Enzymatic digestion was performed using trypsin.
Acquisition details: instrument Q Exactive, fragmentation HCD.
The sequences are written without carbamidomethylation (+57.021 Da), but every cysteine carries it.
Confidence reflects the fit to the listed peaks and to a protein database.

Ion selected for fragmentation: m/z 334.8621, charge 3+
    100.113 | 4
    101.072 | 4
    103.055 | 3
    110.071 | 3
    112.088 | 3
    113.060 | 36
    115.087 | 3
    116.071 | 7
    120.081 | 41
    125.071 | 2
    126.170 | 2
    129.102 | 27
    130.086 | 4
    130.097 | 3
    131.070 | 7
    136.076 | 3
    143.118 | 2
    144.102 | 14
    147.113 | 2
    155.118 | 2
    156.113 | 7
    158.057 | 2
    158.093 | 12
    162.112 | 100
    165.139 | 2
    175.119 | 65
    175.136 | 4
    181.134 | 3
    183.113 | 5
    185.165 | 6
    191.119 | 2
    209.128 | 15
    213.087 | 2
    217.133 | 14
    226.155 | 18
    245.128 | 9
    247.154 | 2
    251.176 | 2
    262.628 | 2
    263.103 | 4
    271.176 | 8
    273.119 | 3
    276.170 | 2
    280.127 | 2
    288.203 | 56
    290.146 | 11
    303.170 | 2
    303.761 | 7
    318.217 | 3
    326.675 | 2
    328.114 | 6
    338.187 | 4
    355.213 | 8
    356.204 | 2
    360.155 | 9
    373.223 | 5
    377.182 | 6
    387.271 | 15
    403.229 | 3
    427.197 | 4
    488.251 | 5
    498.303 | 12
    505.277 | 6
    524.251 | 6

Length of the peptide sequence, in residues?
The peptide has 8 residues.

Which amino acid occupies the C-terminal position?
Arginine [R].

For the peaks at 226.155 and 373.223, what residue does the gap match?
With a residue mass of 147.068, phenylalanine (F) matches the gap of 147.068.

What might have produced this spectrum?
{"KPFDQVIR": "firm"}

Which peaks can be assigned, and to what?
{"175.119": "y1", "288.203": "y2", "120.081": "immonium F", "226.155": "b2", "209.128": "b2-NH3", "387.271": "y3", "217.133": "PF-CO internal", "158.093": "y1-NH3", "498.303": "y4-NH3", "245.128": "PF internal", "360.155": "PFD internal", "355.213": "b3-H2O", "271.176": "y2-NH3", "488.251": "b4", "373.223": "b3", "263.103": "FD internal", "101.072": "immonium Q", "112.088": "immonium R-NH3"}